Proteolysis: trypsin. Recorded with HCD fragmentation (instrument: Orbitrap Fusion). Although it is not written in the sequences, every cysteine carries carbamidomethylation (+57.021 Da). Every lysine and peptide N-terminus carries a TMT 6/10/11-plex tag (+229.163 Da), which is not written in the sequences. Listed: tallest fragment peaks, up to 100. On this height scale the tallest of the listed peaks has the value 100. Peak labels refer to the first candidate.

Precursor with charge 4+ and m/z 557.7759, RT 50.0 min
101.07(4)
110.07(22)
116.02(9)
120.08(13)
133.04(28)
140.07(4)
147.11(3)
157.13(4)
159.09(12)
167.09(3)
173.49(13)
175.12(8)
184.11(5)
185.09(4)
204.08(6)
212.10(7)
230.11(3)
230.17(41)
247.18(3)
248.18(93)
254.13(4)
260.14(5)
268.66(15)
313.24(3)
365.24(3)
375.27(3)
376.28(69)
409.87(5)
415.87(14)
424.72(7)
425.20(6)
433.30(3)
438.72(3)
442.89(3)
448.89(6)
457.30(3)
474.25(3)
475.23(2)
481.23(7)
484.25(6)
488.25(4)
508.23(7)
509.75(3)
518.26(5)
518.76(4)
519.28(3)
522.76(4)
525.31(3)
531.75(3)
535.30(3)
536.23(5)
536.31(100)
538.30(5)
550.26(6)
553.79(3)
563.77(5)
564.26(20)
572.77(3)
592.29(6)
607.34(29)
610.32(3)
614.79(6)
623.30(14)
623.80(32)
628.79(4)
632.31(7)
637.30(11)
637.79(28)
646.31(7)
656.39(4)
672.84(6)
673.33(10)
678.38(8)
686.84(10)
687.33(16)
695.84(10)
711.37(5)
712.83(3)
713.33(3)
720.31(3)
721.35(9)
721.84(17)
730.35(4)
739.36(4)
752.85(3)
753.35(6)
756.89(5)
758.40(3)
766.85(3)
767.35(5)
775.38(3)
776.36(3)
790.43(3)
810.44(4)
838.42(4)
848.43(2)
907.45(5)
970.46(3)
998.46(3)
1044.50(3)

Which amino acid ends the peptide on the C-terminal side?
Residue: lysine (K).

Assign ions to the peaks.
y1 376.28; y2 536.31; y2++ 268.66; y3 607.34; y4 678.38; y5 838.42; b7++ 572.77; b8++ 646.31; b9++ 695.84; y2-NH3 519.28; y2-NH3++ 260.14; b6-NH3++ 484.25; b7-H2O++ 563.77; b7-NH3++ 564.26; b8-H2O++ 637.30; b8-NH3++ 637.79; b9-H2O++ 686.84; b9-NH3++ 687.33; b10-H2O++ 766.85; b10-NH3++ 767.35; immonium Q 101.07; immonium H 110.07; immonium F 120.08; immonium C(cam) 133.04; immonium W 159.09; cleaved tag 230.17

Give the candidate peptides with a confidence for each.
1. QTWHTTCFVCAACK	confident